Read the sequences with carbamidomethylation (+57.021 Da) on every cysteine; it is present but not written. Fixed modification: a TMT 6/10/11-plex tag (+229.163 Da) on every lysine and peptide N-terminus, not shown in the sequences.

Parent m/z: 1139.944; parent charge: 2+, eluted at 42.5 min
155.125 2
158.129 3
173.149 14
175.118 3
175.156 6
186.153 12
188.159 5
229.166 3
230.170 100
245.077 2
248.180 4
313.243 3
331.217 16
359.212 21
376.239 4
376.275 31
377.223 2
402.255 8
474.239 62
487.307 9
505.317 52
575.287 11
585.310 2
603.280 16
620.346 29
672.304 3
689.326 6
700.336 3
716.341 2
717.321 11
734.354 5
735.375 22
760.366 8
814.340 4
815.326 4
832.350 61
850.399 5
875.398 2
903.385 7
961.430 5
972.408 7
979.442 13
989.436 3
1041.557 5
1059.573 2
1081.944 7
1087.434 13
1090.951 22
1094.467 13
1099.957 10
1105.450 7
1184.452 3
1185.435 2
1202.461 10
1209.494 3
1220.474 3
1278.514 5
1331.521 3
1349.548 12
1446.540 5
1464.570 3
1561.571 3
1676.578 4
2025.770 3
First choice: EDENDAS(ph)DDEDDDEK
Est. probability: 0.99
Alternatives: none close
Mods: phosphorylation on S7
Elemental formula: C80[13C]8H134N19[15N]2O47P
Theoretical neutral mass: 2277.8688 Da
Matched intensity: 80%
Cleavages seen: 14 of 14
Protein match: PAX3- and PAX7-binding protein 1 (PAXBP1, Q9Y5B6)
Organism: Homo sapiens
Measured neutral mass: 2277.873 Da
Annotated peaks: intact tag 230.17; DE internal 245.08; a1 331.22; b1 359.21; y1 376.28; b2 474.24; y2-H2O 487.31; y2 505.32; a3 575.29; b3 603.28; y3 620.35; a4 689.33; b4 717.32; y4 735.38; b5-H2O 814.34; b5-NH3 815.33; b5 832.35; y5 850.40; a6 875.40; b6 903.39; y6-H2O 961.43; b7-H3PO4 972.41; y6 979.44; b8-H3PO4 1087.43; precursor-H3PO4(2+) 1090.95; y7 1094.47; b9-H3PO4 1202.46; y8 1209.49; y9-H3PO4 1278.51; y10-H3PO4 1349.55; b11-H3PO4 1446.54; y11-H3PO4 1464.57; b12-H3PO4 1561.57

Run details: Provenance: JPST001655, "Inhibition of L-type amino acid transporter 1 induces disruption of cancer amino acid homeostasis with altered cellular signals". organism=Homo sapiens. The peptides come from proteins digested with trypsin. Recorded on Q Exactive.